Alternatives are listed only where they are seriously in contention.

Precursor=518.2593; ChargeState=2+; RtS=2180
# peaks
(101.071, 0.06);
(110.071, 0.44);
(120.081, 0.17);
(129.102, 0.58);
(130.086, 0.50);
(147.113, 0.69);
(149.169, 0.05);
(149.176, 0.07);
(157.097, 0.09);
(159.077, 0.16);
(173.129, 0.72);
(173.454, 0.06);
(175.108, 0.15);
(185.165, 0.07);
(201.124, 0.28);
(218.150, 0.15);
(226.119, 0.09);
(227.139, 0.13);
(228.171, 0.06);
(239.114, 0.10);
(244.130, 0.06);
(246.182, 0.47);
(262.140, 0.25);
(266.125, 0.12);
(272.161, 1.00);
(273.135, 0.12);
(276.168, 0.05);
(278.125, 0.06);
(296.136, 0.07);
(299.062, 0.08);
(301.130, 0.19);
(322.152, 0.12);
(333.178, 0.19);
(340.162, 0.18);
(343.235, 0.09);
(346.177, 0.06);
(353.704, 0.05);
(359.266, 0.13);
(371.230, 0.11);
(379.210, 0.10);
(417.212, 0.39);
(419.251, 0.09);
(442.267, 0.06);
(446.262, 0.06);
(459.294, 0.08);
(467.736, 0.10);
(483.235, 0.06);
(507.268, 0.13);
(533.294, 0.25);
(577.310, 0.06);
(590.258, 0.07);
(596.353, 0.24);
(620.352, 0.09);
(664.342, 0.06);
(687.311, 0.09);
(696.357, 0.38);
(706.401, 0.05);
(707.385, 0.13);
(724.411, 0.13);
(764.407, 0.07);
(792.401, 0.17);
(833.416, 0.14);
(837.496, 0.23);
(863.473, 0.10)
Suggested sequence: TTHYSIADK - 99%
Modified residues: none
Chemical formula: C45H70N12O16
Precursor error: +0.7 ppm
Matched intensity: 49%
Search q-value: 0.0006
From protein: Glutathione hydrolase proenzyme (ggt, D5REI2)
Position in protein: 398-406
Protein's organism: Fusobacterium nucleatum
Observed mass: 1034.504 Da
Explained peaks:
  110.071 Imm-H
  129.102 y1-H2O
  130.086 y1-NH3
  147.113 y1
  175.108 a2
  244.130 y2-H2O
  262.140 y2
  272.161 internal SIA
  322.152 b3-H2O
  333.178 y3
  340.162 b3
  417.212 y7^2
  446.262 y4
  467.736 y8^2
  533.294 y5
  590.258 b5
  696.357 y6
  833.416 y7

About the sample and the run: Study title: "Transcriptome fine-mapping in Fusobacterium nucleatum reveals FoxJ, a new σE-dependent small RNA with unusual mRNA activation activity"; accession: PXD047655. Sample source (organism): Fusobacterium nucleatum subsp. nucleatum ATCC 23726. Recorded for this sample: strain: ATCC 23726; material: cells; genome: NZ_CP028109.1. Protein digestion was performed with trypsin. Instrument: Orbitrap Fusion, HCD.